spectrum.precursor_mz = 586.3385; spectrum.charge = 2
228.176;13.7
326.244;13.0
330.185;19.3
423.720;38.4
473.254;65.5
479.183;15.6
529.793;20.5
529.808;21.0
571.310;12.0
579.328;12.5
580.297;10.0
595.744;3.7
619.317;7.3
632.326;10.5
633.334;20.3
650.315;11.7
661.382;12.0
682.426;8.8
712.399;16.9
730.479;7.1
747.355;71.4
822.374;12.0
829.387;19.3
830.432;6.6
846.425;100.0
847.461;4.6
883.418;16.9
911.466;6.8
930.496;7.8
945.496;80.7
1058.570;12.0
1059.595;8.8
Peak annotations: y6 (632.326); y7 +D (747.355); y8 +V (846.425); y8^2 (423.720); y9 +V (945.496); y9^2 (473.254); y10 +I (1058.570); y10^2 (529.793); b3 +LIV (326.244)
What it could be:
1) LIVVDKENGGK	99%
Modified residues: none
Elemental formula: C51H90N14O17
Monoisotopic mass: 1170.6608 Da
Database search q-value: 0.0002
Protein's organism: Flavobacterium johnsoniae
Observed mass: 1170.662 Da
Residues whose order the peaks leave open: K6-K11

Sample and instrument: In terms of species, the sample is from Flavobacterium johnsoniae. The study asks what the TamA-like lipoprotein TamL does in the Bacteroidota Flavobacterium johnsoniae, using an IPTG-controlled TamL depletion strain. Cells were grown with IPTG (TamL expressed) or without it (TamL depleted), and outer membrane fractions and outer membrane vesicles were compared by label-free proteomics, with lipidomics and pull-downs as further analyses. Conditions of this sample: medium: CYE medium. The protease used was trypsin. Analysis was carried out on timsTOF Pro.